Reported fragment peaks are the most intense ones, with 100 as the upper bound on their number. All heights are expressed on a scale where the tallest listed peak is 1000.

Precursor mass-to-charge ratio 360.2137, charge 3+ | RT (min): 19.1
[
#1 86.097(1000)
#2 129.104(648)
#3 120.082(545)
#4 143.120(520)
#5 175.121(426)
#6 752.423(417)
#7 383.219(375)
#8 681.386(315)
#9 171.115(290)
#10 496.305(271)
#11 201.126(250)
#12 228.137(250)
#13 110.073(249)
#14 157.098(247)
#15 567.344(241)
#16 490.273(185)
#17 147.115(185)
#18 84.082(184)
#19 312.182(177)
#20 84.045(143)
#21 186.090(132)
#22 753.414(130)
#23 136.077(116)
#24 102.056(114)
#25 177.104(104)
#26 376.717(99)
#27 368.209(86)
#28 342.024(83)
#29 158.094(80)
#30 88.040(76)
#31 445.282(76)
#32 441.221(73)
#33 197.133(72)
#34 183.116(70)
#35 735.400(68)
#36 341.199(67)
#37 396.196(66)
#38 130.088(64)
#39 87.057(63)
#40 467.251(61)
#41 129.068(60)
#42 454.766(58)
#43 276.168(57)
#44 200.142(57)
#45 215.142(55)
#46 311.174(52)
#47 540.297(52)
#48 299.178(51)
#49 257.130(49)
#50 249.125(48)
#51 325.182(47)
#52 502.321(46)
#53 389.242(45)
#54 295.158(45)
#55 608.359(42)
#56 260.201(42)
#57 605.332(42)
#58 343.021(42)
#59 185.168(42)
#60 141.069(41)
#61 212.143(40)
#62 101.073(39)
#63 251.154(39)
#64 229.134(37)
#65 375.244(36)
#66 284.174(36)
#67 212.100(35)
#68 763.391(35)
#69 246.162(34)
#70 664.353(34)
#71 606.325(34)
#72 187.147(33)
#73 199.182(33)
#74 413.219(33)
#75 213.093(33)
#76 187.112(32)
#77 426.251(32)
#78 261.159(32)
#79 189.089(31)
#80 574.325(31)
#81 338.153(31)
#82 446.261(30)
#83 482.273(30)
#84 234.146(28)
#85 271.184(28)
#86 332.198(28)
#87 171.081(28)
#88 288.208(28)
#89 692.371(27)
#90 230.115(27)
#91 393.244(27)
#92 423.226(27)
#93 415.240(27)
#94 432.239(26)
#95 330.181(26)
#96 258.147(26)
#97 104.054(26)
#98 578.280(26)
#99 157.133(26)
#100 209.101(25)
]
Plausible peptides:
#1 VAGVANALAHR, 99%
Modifications: none; Calculated mass: 1077.6043 Da; Mass error: +13.8 ppm; Explained intensity: 58%; Cleavages seen: 9 of 10; From protein: Hemoglobin subunit beta (HBB, P02070); Species: Bos taurus; Precursor neutral mass: 1077.619 Da; Termini: one end was not made by the enzyme; Residues the ladder does not order: V1-A2
Fragment annotation:
immonium L/I 86.097
immonium N 87.057
internal AG-CO 101.073
immonium H 110.073
internal AG 129.068
internal GV-CO 129.104
a2 143.120
internal GV 157.098
y1-NH3 158.094
b2 171.115
y1 175.121
internal AN 186.090
a3 200.142
b3 228.137
y5 2+ 284.174
y2-NH3 295.158
y2 312.182
y6 2+ 341.199
y7 2+ 376.717
y3 383.219
y8 2+ 426.251
y9 2+ 454.766
y4 496.305
y5 567.344
y6 681.386
y7-NH3 735.400
y7 752.423

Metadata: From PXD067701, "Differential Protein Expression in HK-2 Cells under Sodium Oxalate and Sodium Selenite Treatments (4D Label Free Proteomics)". Origin (species): Homo sapiens. Recorded for this sample: strain: HK-2; material: cells; treatment: sodium oxalate. Digestion enzyme: trypsin. For these measurements the instrument was Q Exactive and fragmentation was done by HCD.